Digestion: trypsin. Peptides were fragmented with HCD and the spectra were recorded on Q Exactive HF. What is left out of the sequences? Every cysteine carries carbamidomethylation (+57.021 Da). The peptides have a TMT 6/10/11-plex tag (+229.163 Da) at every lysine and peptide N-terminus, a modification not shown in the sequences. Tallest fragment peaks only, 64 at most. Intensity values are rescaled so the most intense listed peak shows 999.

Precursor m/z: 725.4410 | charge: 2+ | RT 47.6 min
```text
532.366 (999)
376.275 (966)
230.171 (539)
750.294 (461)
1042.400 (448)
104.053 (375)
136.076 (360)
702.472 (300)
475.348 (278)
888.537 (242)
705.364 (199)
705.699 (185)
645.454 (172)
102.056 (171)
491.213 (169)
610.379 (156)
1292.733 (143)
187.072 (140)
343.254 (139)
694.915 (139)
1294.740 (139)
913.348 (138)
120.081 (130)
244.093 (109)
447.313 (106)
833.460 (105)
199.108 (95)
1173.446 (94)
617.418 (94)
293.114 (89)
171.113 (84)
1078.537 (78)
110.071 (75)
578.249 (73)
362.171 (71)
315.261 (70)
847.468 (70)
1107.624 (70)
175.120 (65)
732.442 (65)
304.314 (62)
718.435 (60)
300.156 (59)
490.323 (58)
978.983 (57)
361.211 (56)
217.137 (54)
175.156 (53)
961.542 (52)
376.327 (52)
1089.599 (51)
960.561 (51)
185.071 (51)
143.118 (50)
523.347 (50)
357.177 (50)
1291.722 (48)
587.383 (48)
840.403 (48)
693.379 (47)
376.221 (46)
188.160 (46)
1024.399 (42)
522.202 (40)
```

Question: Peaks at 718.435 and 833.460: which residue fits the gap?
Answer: The peaks are 115.025 apart, matching aspartate (D) with residue mass 115.027.

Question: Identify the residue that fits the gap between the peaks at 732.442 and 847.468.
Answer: A gap of 115.026 fits aspartate (D), residue mass 115.027.

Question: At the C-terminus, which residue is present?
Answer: Lysine (K).

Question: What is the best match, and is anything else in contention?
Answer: LFLDDQLK
Confidence in the match: 0.99

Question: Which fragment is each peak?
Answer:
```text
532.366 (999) ?
376.275 (966) y1+
230.171 (539) whole tag
750.294 (461) ?
1042.400 (448) ?
104.053 (375) ?
136.076 (360) ?
702.472 (300) ?
475.348 (278) ?
888.537 (242) ?
705.364 (199) ?
705.699 (185) ?
645.454 (172) ?
102.056 (171) ?
491.213 (169) FLDD internal
610.379 (156) ?
1292.733 (143) ?
187.072 (140) ?
343.254 (139) b1+
694.915 (139) ?
1294.740 (139) ?
913.348 (138) ?
120.081 (130) imm(F)
244.093 (109) ?
447.313 (106) ?
833.460 (105) b5+
199.108 (95) ?
1173.446 (94) ?
617.418 (94) y3+
293.114 (89) ?
171.113 (84) ?
1078.537 (78) ?
110.071 (75) ?
578.249 (73) ?
362.171 (71) ?
315.261 (70) a1+
847.468 (70) y5+
1107.624 (70) y7+
175.120 (65) ?
732.442 (65) y4+
304.314 (62) ?
718.435 (60) b4+
300.156 (59) ?
490.323 (58) b2+
978.983 (57) ?
361.211 (56) ?
217.137 (54) ?
175.156 (53) ?
961.542 (52) ?
376.327 (52) ?
1089.599 (51) ?
960.561 (51) y6+
185.071 (51) ?
143.118 (50) ?
523.347 (50) ?
357.177 (50) DQL internal
1291.722 (48) ?
587.383 (48) ?
840.403 (48) ?
693.379 (47) ?
376.221 (46) ?
188.160 (46) ?
1024.399 (42) ?
522.202 (40) ?
```